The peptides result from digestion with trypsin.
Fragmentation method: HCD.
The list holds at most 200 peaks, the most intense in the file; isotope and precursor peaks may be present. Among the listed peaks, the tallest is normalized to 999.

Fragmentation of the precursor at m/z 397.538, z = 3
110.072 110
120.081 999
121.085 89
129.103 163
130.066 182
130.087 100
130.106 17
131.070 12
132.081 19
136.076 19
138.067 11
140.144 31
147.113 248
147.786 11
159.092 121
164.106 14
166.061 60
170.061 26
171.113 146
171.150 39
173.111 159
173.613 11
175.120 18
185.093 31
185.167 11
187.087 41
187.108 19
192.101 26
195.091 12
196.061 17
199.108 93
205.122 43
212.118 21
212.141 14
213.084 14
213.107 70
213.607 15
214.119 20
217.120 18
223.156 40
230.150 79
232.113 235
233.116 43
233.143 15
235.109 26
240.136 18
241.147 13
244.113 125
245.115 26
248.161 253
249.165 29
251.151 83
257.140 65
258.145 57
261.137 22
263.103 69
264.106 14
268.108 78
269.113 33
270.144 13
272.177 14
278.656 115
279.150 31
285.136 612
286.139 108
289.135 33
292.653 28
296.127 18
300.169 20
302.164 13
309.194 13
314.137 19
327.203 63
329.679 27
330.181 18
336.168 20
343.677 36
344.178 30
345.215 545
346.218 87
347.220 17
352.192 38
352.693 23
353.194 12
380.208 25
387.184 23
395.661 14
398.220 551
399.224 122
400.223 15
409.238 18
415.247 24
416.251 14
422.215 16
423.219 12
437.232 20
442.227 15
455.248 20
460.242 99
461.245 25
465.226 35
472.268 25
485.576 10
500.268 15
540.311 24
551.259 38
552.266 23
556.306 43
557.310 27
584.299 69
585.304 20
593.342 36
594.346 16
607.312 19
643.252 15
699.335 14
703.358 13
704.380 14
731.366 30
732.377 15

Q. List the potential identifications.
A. FHLWFDPTK - 0.99

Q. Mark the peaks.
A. y1 147.113, y2 248.161, y3 345.215, y3++ 173.111, y4 460.242, y5 607.312, b2 285.136, b4 584.299, b4++ 292.653, b5 731.366, y1-H2O 129.103, y1-NH3 130.087, y2-H2O 230.150, y3-H2O 327.203, y3-H2O++ 164.106, y4-H2O 442.227, b3-H2O 380.208, a2 257.140, a4 556.306, int. PT-CO 171.113, int. PT 199.108, int. HL-CO 223.156, int. FD-CO 235.109, int. HL 251.151, int. FD 263.103, int. DPT-H2O 296.127, int. DPT 314.137, int. HLW 437.232, imm. H 110.072, imm. F 120.081, imm. W 159.092, imm. F M+1 121.085, y1-H2O M+1 130.106, y3++ M+1 173.613, y2 M+1 249.165, int. FD M+1 264.106, b2 M+1 286.139, y3 M+1 346.218, y3 M+2 347.220, y4 M+1 461.245, a4 M+1 557.310, b4 M+1 585.304

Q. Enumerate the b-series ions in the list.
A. b2, b4 and b5.

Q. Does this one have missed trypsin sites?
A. No site was missed.

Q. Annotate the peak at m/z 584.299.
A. Ion b4 is the peak at m/z 584.299: the first 4 residues (FHLW), charge 1+.

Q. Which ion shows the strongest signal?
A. m/z 120.081 is identified as imm. F, representing the immonium ion of phenylalanine.